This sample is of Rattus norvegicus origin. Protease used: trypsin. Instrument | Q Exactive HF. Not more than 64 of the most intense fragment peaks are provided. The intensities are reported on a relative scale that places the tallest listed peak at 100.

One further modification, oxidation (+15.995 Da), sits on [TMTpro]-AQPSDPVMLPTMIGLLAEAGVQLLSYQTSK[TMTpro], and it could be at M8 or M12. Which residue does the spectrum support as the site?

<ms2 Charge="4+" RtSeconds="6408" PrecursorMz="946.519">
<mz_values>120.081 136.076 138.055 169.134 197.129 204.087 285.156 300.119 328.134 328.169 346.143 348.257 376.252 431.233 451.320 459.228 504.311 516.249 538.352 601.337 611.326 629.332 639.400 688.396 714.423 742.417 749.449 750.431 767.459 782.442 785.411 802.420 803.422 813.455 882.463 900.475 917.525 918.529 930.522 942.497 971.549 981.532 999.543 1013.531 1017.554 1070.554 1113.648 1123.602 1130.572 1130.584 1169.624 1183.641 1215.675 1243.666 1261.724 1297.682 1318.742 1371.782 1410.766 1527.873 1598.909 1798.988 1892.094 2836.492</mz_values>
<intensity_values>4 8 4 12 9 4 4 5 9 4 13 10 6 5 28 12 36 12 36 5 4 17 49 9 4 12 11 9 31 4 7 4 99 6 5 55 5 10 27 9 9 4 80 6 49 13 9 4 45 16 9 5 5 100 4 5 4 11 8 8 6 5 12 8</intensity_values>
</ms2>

The peptide is [TMTpro]-AQPSDPVMLPTM[Oxidation]IGLLAEAGVQLLSYQTSK[TMTpro]; the site is M12. Agreement with b8 at 1130.584 and b9 at 1243.666 is found for M12 but not for M8.

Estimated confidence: 99%
Peak identities: 136.076 (Imm-Y); 169.134 (internal-PV-CO); 197.129 (internal-PV); 285.156 (internal-GVQ); 300.119 (internal-PSD); 328.134 (internal-PTM[Oxidation]-H2O); 328.169 (internal-PVM); 346.143 (internal-PTM[Oxidation]); 348.257 (a1); 376.252 (b1); 431.233 (internal-M[Oxidation]IGL); 451.320 (y1); 459.228 (internal-LPTM[Oxidation]); 504.311 (b2); 516.249 (internal-PTM[Oxidation]IG); 538.352 (y2); 629.332 (internal-PTM[Oxidation]IGL); 639.400 (y3); 688.396 (b4); 749.449 (y4-H2O); 750.431 (y4-NH3); 767.459 (y4); 785.411 (b5-H2O); 803.422 (b5); 882.463 (b6-H2O); 900.475 (b6); 930.522 (y5); 971.549 (a7); 981.532 (b7-H2O); 999.543 (b7); 1017.554 (y6); 1130.584 (b8); 1215.675 (a9); 1243.666 (b9); 1318.742 (y22-NH3(2+)); 1371.782 (y9); 1527.873 (y11); 1598.909 (y12); 1798.988 (y14)